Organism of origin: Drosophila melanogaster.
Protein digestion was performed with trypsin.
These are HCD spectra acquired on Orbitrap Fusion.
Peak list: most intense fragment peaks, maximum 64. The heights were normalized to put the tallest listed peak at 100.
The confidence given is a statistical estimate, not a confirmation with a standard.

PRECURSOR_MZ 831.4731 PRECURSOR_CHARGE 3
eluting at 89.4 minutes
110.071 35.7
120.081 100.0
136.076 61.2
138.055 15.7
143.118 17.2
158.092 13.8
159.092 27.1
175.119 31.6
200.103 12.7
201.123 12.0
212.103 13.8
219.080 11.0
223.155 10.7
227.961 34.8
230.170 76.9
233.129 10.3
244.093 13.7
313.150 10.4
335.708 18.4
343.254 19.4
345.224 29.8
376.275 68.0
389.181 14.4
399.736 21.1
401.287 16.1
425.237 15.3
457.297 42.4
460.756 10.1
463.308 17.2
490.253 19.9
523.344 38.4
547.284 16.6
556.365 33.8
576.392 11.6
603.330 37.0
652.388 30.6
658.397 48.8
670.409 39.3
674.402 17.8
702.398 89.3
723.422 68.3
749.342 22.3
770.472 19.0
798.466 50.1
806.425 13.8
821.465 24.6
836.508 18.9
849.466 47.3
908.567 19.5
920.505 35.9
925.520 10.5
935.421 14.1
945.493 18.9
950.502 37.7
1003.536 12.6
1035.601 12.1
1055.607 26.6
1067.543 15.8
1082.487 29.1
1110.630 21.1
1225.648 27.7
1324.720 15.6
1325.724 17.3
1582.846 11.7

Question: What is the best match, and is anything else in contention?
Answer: {"[TMT6plex]-LNVNQLSGIVDSDSGLHIILR": "99%"}

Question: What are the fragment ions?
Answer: 110.071 imm(H); 158.092 y1-NH3; 175.119 y1; 230.170 whole tag; 343.254 b1; 401.287 y3; 457.297 b2; 556.365 b3; 670.409 b4; 770.472 a5; 798.466 b5; 908.567 y8; 1055.607 b8; 1110.630 y10; 1225.648 y11; 1324.720 y12; 1325.724 y12 iso1

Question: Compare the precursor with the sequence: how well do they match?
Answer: The theoretical value, m/z 831.4727, yields a relative error of +0.5 ppm.

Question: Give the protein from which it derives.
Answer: Putative peptidyl-prolyl cis-trans isomerase dodo (dod, P54353), residues 144 to 164.